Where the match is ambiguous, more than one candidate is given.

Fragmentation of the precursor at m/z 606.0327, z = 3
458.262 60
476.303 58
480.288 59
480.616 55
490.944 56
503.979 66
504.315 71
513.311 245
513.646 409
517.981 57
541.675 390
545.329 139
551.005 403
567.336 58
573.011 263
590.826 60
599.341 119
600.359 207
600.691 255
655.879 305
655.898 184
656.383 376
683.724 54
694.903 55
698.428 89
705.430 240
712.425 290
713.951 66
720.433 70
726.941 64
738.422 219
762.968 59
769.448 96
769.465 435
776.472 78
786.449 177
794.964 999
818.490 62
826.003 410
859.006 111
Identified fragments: y(11)^2 at 694.903; y(12)^2 +S at 738.422; y(13)^2 +L at 794.964; y(14)^2 +K at 859.006; y(14)^3 at 573.011; b(12)^2 at 705.430; b(13)^2 +Q at 769.465; b(14)^2 +L at 826.003; y(7)-NH3^2 at 458.262; y(13)-NH3^2 at 786.449; precursor-NH3^3 at 600.359; precursor-NH3^3 M+1 at 600.691
Peptide: VKLSKEAKQRLQQLF 99%
PTMs: none | Calculated mass: 1815.0731 Da | Matched intensity: 46% | Cleavages seen: 7 of 14 | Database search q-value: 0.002 | Protein match: Mitochondrial import receptor subunit TOM7 homolog (Tomm7, Q9D173) | Location: 2-16 | Protein's organism: Mus musculus | Precursor neutral mass: 1815.076 Da | Order not fixed by the main ion series: K5-Q12

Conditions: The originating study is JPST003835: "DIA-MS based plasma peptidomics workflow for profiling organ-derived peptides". The sample derives from Mus musculus. Enzyme: none (no digestion step). Spectra were acquired on timsTOF HT.